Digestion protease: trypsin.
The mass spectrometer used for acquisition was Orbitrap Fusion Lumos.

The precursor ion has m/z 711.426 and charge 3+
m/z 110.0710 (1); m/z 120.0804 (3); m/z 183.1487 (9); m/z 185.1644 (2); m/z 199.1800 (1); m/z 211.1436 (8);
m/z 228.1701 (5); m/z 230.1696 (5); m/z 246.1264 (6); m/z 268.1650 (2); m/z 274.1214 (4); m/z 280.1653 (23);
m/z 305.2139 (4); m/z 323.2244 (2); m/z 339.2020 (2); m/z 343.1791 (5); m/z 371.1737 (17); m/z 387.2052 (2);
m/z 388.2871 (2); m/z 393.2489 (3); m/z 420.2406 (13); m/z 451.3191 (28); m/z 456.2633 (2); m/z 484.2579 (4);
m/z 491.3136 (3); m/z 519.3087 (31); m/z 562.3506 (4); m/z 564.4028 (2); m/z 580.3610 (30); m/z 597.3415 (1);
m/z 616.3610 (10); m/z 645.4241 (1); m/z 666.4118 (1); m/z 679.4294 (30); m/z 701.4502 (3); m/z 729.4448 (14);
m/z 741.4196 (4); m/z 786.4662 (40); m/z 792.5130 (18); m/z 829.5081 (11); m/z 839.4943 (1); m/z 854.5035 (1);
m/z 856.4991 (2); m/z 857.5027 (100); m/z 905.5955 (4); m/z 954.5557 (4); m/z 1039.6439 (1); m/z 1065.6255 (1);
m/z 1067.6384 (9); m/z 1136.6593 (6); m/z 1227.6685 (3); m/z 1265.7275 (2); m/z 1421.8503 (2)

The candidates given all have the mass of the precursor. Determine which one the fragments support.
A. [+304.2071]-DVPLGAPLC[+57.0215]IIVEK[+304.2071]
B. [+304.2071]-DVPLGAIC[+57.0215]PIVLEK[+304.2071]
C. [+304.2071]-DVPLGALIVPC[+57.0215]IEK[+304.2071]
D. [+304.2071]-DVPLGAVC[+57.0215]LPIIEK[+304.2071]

A

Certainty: very high, 99%
Fragment annotation: 857.5027 b6, 786.4662 b5, 519.3087 b2, 679.4294 y3, 580.3610 y2, 451.3191 y1, 792.5130 y4, 371.1737 internal-PLC[+57.0215], 729.4448 b4, 420.2406 b1, 829.5081 a6, 616.3610 b3, 183.1487 internal-PL-CO, 1067.6384 b8, 211.1436 internal-PL, 246.1264 internal-LC[+57.0215]-CO, 954.5557 b7, 905.5955 y5, 562.3506 y2-H2O, 305.2139 intact tag, 484.2579 internal-PLC[+57.0215]I, 274.1214 internal-LC[+57.0215], 1227.6685 b9, 701.4502 a4, 491.3136 a2, 268.1650 internal-PLG, 339.2020 internal-PLGA, 387.2052 internal-LC[+57.0215]I, 1065.6255 y6, 1039.6439 a8, 839.4943 b6-H2O, 597.3415 internal-PLC[+57.0215]II